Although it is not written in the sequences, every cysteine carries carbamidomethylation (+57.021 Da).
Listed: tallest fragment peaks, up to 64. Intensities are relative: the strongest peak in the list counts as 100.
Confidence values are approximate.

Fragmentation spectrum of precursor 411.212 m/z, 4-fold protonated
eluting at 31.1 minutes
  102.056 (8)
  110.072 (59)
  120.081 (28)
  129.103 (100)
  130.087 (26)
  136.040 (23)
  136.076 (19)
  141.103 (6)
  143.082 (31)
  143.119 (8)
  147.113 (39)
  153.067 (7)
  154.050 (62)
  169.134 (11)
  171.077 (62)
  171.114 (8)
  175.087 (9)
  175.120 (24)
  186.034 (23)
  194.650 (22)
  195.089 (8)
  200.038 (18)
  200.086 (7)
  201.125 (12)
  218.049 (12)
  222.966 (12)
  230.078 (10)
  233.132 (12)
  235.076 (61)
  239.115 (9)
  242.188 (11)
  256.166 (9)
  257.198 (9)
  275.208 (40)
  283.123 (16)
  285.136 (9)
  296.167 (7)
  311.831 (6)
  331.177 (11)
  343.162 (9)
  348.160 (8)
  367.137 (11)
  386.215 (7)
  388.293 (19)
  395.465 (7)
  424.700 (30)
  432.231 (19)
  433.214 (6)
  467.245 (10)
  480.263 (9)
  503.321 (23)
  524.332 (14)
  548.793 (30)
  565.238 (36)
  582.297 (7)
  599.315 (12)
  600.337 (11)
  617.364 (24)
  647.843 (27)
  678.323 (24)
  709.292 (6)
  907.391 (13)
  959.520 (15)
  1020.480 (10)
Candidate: SM(+15.99)IPTHGGDINDIKK
Conf.: almost certain
Alternative assignments: none close
Chemical formula: C69H116N20O24S
Monoisotopic mass: 1640.8192 Da
Share of listed intensity explained: 55%
Cleavages seen: 10 of 14
Source protein: Pre-mRNA-processing factor 6 (PRPF6, O94906)
Position in protein: 279-293
Measured neutral mass: 1640.819 Da
Labelled peaks: 147.113 is y1, 275.208 is y2, 388.293 is y3, 194.650 is y3²⁺, 503.321 is y4, 617.364 is y5, 959.520 is y9, 480.263 is y9²⁺, 548.793 is y10²⁺, 599.315 is y11²⁺, 647.843 is y12²⁺, 432.231 is y12³⁺, 235.076 is b2, 348.160 is b3, 129.103 is y1-H2O, 130.087 is y1-NH3, 257.198 is y2-H2O, 600.337 is y5-NH3, 171.077 is b2-CH4SO, 230.078 is internal GGD, 343.162 is internal DIN, 367.137 is internal HGGD, 565.238 is internal PTHGGD, 110.072 is imm. H

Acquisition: The analysed material came from Homo sapiens. The sample: material: bladder tissue; method: LC-MS/MS, Q Exactive HF. Fragmentation type: HCD.